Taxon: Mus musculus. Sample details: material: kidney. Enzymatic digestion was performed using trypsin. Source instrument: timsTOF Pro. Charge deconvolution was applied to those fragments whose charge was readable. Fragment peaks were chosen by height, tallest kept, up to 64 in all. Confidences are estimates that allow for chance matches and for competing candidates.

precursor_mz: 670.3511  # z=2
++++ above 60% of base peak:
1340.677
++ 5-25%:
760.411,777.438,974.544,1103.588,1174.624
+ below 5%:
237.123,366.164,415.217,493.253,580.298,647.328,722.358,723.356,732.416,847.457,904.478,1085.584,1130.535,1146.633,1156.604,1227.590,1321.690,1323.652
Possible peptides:
1. VHAQGPGLK(hib)EAF (90%)
Chemical formula: C61H94N16O18; Calculated monoisotopic mass: 1338.6932 Da; Mass error: -4.1 ppm; Matched intensity: 38%; Bond coverage: 7 of 11; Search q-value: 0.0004; Protein match: Filamin-B (Flnb, Q80X90); Organism: Mus musculus; Precursor neutral mass: 1338.688 Da
Interpreted peaks: y2 at 237.123, y3 at 366.164, y4 at 580.298, y7 at 847.457, y8 at 904.478, b5 at 493.253, b7 at 647.328, b8 at 760.411, b9 at 974.544, b10 at 1103.588, b11 at 1174.624, b10-H2O at 1085.584, b11-H2O at 1156.604, a8 at 732.416, a11 at 1146.633, int. K(hib)EA at 415.217